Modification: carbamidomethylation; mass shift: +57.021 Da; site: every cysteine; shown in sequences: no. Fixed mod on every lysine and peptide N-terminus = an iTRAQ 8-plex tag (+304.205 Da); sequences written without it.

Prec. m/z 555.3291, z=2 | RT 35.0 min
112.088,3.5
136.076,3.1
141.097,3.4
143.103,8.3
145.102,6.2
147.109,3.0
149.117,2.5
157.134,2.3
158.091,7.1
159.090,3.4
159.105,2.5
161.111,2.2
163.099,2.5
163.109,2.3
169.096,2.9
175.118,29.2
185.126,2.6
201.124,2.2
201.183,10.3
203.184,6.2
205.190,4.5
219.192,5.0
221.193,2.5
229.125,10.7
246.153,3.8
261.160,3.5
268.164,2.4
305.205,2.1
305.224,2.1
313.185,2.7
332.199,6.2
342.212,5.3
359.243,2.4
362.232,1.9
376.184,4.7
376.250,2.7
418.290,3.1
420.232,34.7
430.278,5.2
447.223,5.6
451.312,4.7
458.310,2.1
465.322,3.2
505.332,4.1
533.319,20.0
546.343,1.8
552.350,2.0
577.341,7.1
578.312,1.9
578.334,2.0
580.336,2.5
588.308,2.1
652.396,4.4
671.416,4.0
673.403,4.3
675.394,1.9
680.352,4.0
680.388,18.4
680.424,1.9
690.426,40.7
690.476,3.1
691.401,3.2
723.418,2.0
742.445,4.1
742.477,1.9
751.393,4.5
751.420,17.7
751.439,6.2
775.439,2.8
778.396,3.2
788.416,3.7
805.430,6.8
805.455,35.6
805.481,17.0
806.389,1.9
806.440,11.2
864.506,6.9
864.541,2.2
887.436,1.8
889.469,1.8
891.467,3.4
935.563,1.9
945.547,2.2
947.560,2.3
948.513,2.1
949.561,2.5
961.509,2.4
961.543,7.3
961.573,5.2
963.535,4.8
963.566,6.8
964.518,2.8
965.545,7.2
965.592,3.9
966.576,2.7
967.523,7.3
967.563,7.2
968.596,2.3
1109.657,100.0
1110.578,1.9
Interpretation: DLFALAR
Estimated probability: 99%
Close rivals: nothing close
Mass error: -10.0 ppm
Intensity explained: 49%
Backbone bonds with an ion: 6 of 6
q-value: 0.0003
Source protein: AAA+ ATPase domain-containing protein (AFG3L2, A0ABI7W9F3)
Residues: 392-398
Protein's organism: Felis catus
Observed mass: 1108.644 Da
Stretches of unproven order: none
Fragment annotation: 112.088 imm(R-NH3) | 158.091 y1-NH3 | 175.118 y1 | 229.125 y2-NH3 | 246.153 y2 | 342.212 y3-NH3 | 359.243 y3 | 420.232 b1 | 430.278 y4 | 505.332 a2 | 533.319 b2 | 577.341 y5 | 652.396 a3 | 673.403 y6-NH3 | 680.388 b3 | 690.426 y6 | 751.420 b4 | 864.506 b5 | 935.563 b6 | 1109.657 precursor

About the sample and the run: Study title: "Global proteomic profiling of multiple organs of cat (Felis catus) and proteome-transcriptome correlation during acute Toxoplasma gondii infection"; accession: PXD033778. The sample was taken from Felis catus. Recorded for this sample: time: 7 days post-infection. enzyme=trypsin. Acquired on TripleTOF 5600.